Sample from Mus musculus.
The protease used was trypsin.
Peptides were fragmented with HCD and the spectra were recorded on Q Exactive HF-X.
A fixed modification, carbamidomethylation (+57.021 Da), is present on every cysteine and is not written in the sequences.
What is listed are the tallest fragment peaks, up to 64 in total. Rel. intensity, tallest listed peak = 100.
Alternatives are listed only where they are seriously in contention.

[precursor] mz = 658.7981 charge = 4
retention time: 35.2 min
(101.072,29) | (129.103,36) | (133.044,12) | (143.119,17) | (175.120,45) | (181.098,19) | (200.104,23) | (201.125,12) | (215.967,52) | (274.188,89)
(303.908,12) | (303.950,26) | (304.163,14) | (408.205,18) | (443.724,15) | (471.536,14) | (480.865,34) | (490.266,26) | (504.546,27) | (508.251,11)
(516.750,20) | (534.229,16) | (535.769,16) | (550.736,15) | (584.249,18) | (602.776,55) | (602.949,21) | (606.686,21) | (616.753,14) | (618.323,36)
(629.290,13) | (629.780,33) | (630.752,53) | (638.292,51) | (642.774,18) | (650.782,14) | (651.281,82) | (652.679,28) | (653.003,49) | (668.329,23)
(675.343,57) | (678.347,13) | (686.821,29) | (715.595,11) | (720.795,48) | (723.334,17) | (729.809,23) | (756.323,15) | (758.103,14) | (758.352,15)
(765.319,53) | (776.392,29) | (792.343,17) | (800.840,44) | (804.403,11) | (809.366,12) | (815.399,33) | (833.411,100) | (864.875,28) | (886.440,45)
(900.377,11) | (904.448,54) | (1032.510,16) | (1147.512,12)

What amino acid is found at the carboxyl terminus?
R, arginine.

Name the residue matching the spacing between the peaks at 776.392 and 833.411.
The gap equals 57.019 and corresponds to glycine (G), which has a residue mass of 57.021.

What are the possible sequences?
GLKEHCTGGCCPTAAQAGTGQTDVR, very strong, 99%

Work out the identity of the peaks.
y1 = 175.120, y2 = 274.188, y4 = 490.266, y5 = 618.323, y6 = 675.343, y7 = 776.392, y8 = 833.411, y9 = 904.448, y10 = 1032.510, y22^4 = 584.249, b10^2 = 550.736, b11^2 = 630.752, b13^2 = 729.809, b14^2 = 765.319, b15^2 = 800.840, b15^3 = 534.229, b16^2 = 864.875, y8-18 = 815.399, y8-18^2 = 408.205, y9-18 = 886.440, y9-18^2 = 443.724, y15-17^2 = 758.352, b7-17 = 809.366, b13-18^2 = 720.795, a2 = 143.119, AQ internal = 200.104, imm. Q = 101.072, imm. C(cam) = 133.044